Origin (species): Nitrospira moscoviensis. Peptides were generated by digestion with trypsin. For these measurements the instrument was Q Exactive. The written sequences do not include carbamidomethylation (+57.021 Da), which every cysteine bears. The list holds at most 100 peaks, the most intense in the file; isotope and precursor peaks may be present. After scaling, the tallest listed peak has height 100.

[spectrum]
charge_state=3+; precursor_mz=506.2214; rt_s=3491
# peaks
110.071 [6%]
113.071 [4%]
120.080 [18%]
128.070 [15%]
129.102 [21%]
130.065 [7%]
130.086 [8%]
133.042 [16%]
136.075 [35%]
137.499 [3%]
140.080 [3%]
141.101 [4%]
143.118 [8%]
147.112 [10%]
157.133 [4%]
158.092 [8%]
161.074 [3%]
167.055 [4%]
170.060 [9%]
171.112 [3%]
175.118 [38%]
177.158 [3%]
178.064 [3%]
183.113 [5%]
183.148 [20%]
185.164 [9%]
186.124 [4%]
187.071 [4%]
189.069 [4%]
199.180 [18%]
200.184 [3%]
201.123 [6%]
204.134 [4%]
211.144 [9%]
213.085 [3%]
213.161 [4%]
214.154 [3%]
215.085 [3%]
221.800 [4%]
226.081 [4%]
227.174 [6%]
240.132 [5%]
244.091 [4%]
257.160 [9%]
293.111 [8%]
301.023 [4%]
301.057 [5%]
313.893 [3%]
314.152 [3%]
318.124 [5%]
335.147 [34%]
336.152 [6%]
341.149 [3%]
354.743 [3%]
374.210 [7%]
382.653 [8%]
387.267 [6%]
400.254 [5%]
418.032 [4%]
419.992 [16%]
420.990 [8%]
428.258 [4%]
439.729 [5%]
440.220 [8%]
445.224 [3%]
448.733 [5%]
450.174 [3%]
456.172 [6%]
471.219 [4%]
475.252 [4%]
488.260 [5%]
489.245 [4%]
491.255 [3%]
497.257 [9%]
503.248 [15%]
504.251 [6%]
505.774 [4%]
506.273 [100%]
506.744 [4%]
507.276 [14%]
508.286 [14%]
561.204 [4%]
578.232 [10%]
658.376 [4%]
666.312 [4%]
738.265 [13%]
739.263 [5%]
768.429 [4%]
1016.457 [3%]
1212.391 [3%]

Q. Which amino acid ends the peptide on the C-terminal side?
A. Arginine, i.e. R.

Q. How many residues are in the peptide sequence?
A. 11 residues in total.

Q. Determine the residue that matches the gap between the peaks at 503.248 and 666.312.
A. gap=163.064; residue=tyrosine (Y); residue mass=163.063

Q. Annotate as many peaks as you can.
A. y1 = 175.118 | y2 = 335.147 | y3 = 450.174 | y4 = 578.232 | y5 = 738.265 | b2 = 211.144 | b3 = 374.210 | b4 = 503.248 | b5 = 666.312 | y1-NH3 = 158.092 | y2-NH3 = 318.124 | y4-NH3 = 561.204 | a2 = 183.148 | a4 = 475.252 | internal-YEY = 456.172 | Imm-C(cam) = 133.042 | Imm-Y = 136.075 | y2 isotope = 336.152 | b4 isotope = 504.251 | y5 isotope = 739.263

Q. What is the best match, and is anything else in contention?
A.
1. PIYEYLCQDCR - 0.99

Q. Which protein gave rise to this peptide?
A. Putative Regulatory protein, FmdB family (NITMOv2_0963, A0A0K2G8X6), residues 2 to 12.

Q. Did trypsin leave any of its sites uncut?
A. It has none.

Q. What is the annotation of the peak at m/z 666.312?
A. m/z 666.312 is b5: the first 5 residues (PIYEY), charge 1+.